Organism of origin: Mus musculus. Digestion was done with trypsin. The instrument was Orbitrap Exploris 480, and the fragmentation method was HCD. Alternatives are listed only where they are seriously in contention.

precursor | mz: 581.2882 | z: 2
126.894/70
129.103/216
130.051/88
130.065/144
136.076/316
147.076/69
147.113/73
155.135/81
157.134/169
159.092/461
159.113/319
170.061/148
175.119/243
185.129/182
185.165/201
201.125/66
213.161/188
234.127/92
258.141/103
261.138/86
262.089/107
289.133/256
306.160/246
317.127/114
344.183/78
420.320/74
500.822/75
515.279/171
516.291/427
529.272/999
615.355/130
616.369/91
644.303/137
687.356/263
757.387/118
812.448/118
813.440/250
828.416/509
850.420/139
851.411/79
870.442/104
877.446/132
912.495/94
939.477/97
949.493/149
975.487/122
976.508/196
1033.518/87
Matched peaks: 175.119: y1 +R; 529.272: y4 +PQE; 644.303: y5 +D; 757.387: y6 +L; 828.416: y7 +A; 975.487: y8 +F; 306.160: a2; 159.092: W immonium
Putative peptide: WFALDPQER
Assignment confidence: 99%
Modified residues: none; Molecular formula: C54H76N14O15; Mass error: +0.3 ppm; Bond coverage: 6 of 8; Measured neutral mass: 1160.562 Da; Residues the ladder does not order: P6-E8